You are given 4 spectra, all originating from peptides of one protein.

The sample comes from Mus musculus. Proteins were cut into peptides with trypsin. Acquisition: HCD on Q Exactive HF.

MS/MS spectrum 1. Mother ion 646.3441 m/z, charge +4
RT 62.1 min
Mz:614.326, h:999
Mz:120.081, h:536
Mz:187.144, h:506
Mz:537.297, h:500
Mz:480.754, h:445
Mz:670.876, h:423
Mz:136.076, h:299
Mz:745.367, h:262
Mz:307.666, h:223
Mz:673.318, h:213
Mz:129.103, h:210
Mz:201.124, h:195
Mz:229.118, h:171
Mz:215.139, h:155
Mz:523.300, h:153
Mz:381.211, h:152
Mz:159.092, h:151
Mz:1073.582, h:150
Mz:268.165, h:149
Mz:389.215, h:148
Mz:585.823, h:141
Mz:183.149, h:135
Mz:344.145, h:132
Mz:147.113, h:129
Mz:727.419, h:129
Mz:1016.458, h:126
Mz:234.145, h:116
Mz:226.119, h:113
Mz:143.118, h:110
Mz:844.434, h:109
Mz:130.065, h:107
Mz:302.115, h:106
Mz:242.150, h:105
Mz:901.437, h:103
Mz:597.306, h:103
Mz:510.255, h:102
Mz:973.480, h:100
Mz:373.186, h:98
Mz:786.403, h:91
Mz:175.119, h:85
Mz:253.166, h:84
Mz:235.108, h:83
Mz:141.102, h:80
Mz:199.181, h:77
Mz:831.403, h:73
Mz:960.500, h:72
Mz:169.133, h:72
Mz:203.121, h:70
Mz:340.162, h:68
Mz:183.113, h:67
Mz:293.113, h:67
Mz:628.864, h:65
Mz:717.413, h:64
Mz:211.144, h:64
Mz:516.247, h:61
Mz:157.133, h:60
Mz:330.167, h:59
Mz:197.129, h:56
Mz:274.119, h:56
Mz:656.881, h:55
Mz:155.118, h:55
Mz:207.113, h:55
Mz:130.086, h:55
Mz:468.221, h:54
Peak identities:
120.081: imm(F)
129.103: y1-H2O
130.086: y1-NH3
136.076: imm(Y)
147.113: y1
175.119: b3-H2O^2
183.149: int(LP-CO)
201.124: int(DL-CO)
207.113: int(FS-CO)
211.144: int(LP)
229.118: int(DL)
234.145: y2
235.108: int(FS)
253.166: b2-NH3
268.165: int(PLG)
293.113: int(YE)
344.145: int(LDD)
381.211: y3
480.754: b9^2
510.255: y4
537.297: b10^2
585.823: b11^2
670.876: b13^2
673.318: y5
717.413: b7
727.419: b14^2
786.403: y6
901.437: y7
960.500: b9
1016.458: y8
1073.582: b10
ID: IRPGGVHQDLPLGLLDDIYEFSK
Match confidence: almost certain, 99%

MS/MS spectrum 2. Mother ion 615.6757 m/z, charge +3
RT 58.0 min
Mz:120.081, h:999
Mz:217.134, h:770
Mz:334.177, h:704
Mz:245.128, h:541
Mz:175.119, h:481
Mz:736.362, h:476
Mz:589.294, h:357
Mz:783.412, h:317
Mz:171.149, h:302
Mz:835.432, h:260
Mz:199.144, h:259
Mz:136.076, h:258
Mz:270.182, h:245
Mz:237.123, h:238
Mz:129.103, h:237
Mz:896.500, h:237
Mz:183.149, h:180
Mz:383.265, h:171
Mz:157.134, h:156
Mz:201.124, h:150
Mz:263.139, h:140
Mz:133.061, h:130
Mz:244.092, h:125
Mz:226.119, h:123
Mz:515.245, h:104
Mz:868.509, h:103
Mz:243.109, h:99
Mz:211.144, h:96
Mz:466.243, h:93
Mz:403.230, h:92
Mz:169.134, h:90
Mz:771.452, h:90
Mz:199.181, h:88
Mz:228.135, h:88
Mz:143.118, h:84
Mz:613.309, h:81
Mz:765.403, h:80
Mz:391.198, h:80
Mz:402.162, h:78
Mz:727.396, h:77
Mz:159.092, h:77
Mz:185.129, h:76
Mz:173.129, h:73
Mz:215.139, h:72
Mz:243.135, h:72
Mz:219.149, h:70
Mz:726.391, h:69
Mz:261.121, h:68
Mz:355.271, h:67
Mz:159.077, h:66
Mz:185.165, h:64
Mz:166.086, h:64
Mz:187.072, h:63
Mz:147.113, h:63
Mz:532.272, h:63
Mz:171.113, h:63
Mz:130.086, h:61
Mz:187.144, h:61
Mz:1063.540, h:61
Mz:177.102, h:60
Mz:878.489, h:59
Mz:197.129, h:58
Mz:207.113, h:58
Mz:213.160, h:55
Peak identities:
120.081: imm(F)
171.149: a2
175.119: y1
199.144: b2
270.182: b3
355.271: a4
383.265: b4
402.162: int(GTQD)
403.230: y3
466.243: y8-NH3^2
515.245: y4-NH3
532.272: y4
589.294: y5
736.362: y6
835.432: y7
1063.540: y9
ID: VVAIIGTQDIVFGEIDR
Match confidence: almost certain, 99%

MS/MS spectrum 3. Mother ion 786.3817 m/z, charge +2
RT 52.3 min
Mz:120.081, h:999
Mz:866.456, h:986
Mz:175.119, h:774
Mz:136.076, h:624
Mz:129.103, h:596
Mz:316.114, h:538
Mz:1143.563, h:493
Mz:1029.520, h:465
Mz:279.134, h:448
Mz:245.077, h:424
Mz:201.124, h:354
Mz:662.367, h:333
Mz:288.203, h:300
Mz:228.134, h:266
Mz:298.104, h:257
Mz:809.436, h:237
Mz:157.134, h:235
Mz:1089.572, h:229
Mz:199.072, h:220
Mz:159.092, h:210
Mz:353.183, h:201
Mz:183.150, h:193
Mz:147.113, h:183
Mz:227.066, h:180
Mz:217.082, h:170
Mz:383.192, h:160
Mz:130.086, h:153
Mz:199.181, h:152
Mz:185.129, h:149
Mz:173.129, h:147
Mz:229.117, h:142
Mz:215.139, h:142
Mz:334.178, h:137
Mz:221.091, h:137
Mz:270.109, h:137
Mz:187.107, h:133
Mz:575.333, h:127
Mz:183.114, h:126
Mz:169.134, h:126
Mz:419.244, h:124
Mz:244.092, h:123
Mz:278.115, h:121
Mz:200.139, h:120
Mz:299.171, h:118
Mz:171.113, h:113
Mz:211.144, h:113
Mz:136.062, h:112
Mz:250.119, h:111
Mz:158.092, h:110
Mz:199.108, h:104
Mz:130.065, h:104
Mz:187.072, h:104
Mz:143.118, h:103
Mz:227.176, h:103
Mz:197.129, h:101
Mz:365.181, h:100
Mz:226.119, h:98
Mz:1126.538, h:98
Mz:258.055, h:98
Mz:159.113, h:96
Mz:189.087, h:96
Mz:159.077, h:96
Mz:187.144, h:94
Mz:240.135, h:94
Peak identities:
120.081: imm(F)
136.076: imm(Y)
157.134: int(AL-CO)
158.092: y1-NH3
159.077: int(DA-CO)
175.119: y1
185.129: int(AL)
187.072: int(DA)
200.139: int(LN-CO)
217.082: a2
221.091: int(YG)
227.066: b2-H2O
228.134: int(LN)
245.077: b2
250.119: int(NY-CO)
278.115: int(NY)
288.203: y2
298.104: b3-H2O
299.171: int(ALN)
316.114: b3
419.244: y3
575.333: y5
662.367: y6
809.436: y7
866.456: y8
1029.520: y9
1126.538: y10-NH3
1143.563: y10
ID: EDALNYGFSGVMLR
Match confidence: almost certain, 99%

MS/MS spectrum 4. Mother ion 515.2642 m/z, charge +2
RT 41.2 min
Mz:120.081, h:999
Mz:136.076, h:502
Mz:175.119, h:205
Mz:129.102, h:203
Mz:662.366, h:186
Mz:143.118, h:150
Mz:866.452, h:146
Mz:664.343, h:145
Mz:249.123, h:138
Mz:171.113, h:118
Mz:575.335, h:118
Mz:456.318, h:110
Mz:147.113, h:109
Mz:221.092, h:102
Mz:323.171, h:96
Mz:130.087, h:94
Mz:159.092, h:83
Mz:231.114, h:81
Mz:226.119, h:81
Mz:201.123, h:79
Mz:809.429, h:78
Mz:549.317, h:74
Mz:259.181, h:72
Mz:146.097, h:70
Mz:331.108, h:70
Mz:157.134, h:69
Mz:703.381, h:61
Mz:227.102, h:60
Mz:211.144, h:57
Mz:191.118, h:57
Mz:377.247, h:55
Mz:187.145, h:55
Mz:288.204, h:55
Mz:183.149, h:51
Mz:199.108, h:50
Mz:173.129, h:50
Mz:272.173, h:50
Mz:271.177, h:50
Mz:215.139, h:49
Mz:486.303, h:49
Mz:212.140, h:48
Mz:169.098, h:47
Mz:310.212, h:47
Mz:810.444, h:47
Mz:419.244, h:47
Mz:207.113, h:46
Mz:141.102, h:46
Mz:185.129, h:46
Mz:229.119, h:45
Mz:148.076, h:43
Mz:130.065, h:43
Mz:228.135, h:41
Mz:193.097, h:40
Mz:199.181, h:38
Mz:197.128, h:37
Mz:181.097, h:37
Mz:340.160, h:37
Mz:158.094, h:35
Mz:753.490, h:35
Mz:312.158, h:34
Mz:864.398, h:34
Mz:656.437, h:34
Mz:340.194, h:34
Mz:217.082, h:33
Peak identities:
120.081: imm(F)
136.076: imm(Y)
158.094: y1-NH3
175.119: y1
193.097: a2
221.092: b2
271.177: y2-NH3
288.204: y2
323.171: y6-NH3^2
419.244: y3
575.335: y5
662.366: y6
809.429: y7
866.452: y8
ID: YGFSGVMLR
Match confidence: almost certain, 99%

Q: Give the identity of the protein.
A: NADH dehydrogenase [ubiquinone] iron-sulfur protein 2, mitochondrial (Ndufs2, Q91WD5).

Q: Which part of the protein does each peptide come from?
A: IRPGGVHQDLPLGLLDDIYEFSK (227-249), EDALNYGFSGVMLR (281-294), YGFSGVMLR (286-294), VVAIIGTQDIVFGEIDR (447-463).

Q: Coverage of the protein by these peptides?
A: 54 of 463 residues (12%).